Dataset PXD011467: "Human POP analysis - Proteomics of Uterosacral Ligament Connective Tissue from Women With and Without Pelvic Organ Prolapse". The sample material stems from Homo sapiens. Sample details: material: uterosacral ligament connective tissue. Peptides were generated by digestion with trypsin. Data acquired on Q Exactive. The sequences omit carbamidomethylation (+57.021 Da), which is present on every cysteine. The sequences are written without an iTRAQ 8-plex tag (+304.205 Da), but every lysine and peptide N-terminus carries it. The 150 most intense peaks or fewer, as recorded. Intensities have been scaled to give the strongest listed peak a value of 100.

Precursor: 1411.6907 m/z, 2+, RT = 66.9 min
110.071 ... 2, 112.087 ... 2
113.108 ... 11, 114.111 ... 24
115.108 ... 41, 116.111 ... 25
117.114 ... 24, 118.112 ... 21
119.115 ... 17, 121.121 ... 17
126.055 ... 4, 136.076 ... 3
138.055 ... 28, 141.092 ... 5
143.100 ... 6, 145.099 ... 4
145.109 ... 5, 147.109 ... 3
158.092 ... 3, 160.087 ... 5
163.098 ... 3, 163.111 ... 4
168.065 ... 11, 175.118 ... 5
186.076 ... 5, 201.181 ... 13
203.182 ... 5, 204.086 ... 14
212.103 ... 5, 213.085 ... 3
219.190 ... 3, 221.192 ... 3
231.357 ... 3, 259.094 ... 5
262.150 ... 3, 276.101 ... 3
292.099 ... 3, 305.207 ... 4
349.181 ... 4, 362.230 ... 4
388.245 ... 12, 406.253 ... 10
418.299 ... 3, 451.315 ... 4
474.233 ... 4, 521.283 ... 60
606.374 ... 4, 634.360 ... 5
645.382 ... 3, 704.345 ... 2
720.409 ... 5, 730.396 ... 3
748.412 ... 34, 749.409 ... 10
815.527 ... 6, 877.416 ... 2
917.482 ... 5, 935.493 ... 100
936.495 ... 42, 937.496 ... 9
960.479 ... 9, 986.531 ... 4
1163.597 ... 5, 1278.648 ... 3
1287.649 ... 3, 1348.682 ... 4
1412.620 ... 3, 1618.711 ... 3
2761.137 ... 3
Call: TDLNPDNLQGGDDLDPNYVLSSR (confidence 99%)
Mods: only the fixed ones; Chemical formula: C112[13C]7H188N33[15N]O45; Theoretical neutral mass: 2821.3673 Da; Error: -0.2 ppm; Intensity explained: 72%; Measured neutral mass: 2821.367 Da
Assignments:
  175.12 y1
  262.15 y2
  349.18 y3
  935.49 y8
  1163.60 y10
  1278.65 y11
  406.25 b1
  521.28 b2
  634.36 b3
  748.41 b4
  960.48 b6
  158.09 y1-NH3
  917.48 y8-H2O
  1618.71 y15-NH3
  730.40 b4-H2O
  606.37 a3
  212.10 int(NP)
  213.09 int(PD)
  474.23 int(PNYV)
  112.09 imm(R-NH3)
  136.08 imm(Y)
  113.11 reporter
  114.11 reporter
  115.11 reporter
  116.11 reporter
  117.11 reporter
  118.11 reporter
  119.12 reporter
  121.12 reporter
  749.41 b4 M+1
  936.50 y8 M+1
  937.50 y8 M+2